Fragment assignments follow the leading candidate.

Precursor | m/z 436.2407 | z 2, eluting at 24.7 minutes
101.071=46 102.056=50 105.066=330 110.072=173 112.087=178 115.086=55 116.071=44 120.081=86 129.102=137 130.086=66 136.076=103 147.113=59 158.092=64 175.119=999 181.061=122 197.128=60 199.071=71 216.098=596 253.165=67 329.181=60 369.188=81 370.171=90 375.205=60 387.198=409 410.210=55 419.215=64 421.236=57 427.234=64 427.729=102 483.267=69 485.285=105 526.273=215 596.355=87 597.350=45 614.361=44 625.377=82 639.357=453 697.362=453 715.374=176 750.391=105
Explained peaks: 175.12 y1 +R; 387.20 y3 +PD; 216.10 b2 +SQ; 329.18 b3 +I; 485.29 b4 +R; 697.36 b6 +PD; 158.09 y1-NH3; 369.19 y3-H2O; 370.17 y3-NH3; 526.27 y4-NH3; 639.36 y5-NH3; 199.07 b2-NH3; 427.23 p-H2O++; 427.73 p-NH3++; 101.07 Q immonium; 112.09 R-NH3 immonium
Best candidate: SQIRPDR [0.85]
Bond coverage: 4 of 6
Neutral mass: 870.467 Da
Cleavage: one end was not made by the enzyme
Order taken from the database: S1-Q2, P5-D6

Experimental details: Sample source (organism): Drosophila melanogaster. The digest was prepared with trypsin. Acquisition: HCD on Q Exactive.